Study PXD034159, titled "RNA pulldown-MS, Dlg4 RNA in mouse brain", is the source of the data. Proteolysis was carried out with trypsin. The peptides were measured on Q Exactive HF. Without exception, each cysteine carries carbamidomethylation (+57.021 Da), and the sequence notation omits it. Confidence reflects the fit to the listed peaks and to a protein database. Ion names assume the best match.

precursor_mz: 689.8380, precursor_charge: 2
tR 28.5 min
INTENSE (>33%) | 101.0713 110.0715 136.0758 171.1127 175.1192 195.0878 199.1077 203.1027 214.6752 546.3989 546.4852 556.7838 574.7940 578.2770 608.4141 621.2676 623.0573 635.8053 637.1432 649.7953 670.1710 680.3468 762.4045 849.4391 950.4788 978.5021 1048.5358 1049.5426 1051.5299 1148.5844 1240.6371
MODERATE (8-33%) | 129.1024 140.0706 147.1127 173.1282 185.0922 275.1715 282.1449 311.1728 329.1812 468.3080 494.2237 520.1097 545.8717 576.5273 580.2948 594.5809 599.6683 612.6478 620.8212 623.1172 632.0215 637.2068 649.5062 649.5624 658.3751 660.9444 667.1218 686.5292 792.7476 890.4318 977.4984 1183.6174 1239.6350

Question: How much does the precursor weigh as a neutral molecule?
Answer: Evaluating 2 × (m/z − 1.00728) gives 1377.661 Da.

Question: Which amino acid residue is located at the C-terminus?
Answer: K (lysine).

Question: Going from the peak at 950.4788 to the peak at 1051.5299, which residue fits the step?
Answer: gap=101.0511; residue=threonine (T); residue mass=101.0477

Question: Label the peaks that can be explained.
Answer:
101.0713 → immonium Q
129.1024 → y1-H2O
147.1127 → y1
203.1027 → a2
275.1715 → y2
574.7940 → y11++
578.2770 → y5
762.4045 → y7
849.4391 → y8
950.4788 → y9
1051.5299 → y10
1148.5844 → y11

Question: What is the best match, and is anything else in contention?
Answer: ETPTTSAITSDQK, probability 0.99

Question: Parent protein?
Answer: Protein FAM234B (Fam234b, Q8BYI8), residues 481 to 493.

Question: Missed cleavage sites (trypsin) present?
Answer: No missed cleavages.

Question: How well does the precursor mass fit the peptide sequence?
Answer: Referenced to the computed m/z of 689.8385, the error is -0.7 ppm.

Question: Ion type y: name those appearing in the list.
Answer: y1, y2, y5, y7, y8, y9, y10 and y11.